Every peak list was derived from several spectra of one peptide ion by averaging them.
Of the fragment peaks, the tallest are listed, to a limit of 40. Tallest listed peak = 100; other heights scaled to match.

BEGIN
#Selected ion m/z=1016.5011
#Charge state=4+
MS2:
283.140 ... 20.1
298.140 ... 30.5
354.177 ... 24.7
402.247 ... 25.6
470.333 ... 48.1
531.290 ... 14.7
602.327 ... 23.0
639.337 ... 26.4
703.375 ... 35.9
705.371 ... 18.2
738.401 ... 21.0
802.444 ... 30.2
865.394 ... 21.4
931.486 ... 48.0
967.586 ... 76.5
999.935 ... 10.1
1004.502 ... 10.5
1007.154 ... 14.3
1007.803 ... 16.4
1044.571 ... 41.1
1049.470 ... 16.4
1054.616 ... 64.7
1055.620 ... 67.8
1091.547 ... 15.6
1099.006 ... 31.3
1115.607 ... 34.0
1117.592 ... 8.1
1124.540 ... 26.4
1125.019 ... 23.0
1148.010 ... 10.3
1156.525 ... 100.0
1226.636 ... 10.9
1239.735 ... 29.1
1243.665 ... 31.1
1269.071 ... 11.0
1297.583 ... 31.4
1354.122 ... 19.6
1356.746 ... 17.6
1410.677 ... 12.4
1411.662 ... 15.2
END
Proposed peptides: {"NFDNM[Oxidation]REDEGLADRATFVVDPQGIIQAIEVTAEGIGR": "90%"}
Elemental formula: C173H276N50O61S
Share of listed intensity explained: 54%
Bond coverage: 16 of 36
Order not fixed by the main ion series: N1-F17, P21-Q22, G34-R37
Peak annotations: y4+ at 402.247 | y5+ at 531.290 | y6+ at 602.327 | y7+ at 703.375 | y8+ at 802.444 | y9+ at 931.486 | y10+ at 1044.571 | y11+ at 1115.607 | y12+ at 1243.665 | y13+ at 1356.746 | b17++ at 999.935 | b18++ at 1049.470 | b19++ at 1099.006 | b20++ at 1156.525 | b22++ at 1269.071 | b23++ at 1297.583 | b23+++ at 865.394 | b24++ at 1354.122 | b25++ at 1410.677 | b27+++ at 1007.154 | y12-NH3+ at 1226.636 | b20-NH3++ at 1148.010 | int PQG at 283.140

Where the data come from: The origin of the sample is Escherichia coli. Fragmentation type: HCD.